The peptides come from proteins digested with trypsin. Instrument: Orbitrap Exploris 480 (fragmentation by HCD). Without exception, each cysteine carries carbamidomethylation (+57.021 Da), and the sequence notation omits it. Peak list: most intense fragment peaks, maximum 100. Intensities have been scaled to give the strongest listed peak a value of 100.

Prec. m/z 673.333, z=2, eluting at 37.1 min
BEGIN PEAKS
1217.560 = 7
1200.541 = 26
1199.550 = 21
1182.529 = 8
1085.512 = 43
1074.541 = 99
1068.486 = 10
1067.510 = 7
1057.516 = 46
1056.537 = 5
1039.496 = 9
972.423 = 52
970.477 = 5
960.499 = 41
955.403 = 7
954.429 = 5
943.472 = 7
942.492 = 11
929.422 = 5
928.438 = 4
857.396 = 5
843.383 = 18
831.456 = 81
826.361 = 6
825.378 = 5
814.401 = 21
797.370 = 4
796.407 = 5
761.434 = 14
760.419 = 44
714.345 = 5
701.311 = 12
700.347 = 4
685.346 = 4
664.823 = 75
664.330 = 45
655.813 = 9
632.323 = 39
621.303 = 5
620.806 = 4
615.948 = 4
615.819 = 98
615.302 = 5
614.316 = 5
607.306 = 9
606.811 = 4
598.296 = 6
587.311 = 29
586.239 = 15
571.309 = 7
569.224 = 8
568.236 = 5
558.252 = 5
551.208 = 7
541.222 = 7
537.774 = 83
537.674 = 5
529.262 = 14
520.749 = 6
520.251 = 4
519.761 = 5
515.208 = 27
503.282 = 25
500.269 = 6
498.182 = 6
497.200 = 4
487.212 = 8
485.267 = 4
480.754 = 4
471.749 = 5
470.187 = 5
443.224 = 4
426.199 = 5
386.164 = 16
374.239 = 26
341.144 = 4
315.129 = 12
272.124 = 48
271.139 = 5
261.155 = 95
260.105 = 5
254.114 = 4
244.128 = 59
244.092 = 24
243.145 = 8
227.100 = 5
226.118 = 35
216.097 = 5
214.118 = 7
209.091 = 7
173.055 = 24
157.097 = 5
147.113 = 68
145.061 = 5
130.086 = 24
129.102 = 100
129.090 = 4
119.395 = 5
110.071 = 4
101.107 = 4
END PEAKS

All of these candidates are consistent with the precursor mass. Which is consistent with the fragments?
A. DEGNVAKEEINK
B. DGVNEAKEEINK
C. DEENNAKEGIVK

B, DGVNEAKEEINK.

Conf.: 99%
Peak assignments: 129.102 = y1-H2O, 1074.541 = y9, 615.819 = y11++, 261.155 = y2, 537.774 = y9++, 831.456 = y7, 664.823 = precursor-NH3++, 147.113 = y1, 244.128 = a3, 972.423 = b9, 272.124 = b3, 1057.516 = y9-NH3, 664.330 = precursor-H2O++, 760.419 = y6, 1085.512 = b10, 960.499 = y8, 632.323 = y5, 587.311 = y10++, 515.208 = b5, 374.239 = y3, 503.282 = y4, 244.092 = NE internal, 173.055 = b2, 130.086 = y1-NH3, 1199.550 = b11, 843.383 = b8, 386.164 = b4, 529.262 = y9-NH3++, 315.129 = NEA internal, 942.492 = y8-H2O, 1068.486 = b10-NH3, 607.306 = y11-NH3++, 487.212 = a5, 569.224 = b6-NH3, 1182.529 = b11-NH3, 243.145 = y2-H2O, 214.118 = VN internal, 955.403 = b9-NH3, 943.472 = y8-NH3, 500.269 = KEEI internal, 826.361 = b8-NH3, 498.182 = b5-NH3, 714.345 = b7, 615.302 = y5-NH3, 145.061 = a2, 157.097 = GV internal, 471.749 = y8-H2O++, 614.316 = y5-H2O, 271.139 = GVN internal, 216.097 = NE-CO internal, 1056.537 = y9-H2O, 825.378 = b8-H2O, 568.236 = b6-H2O, 254.114 = b3-H2O, 480.754 = y8++, 497.200 = b5-H2O, 606.811 = y11-H2O++, 101.107 = K immonium, 443.224 = NEAK internal, 485.267 = y4-H2O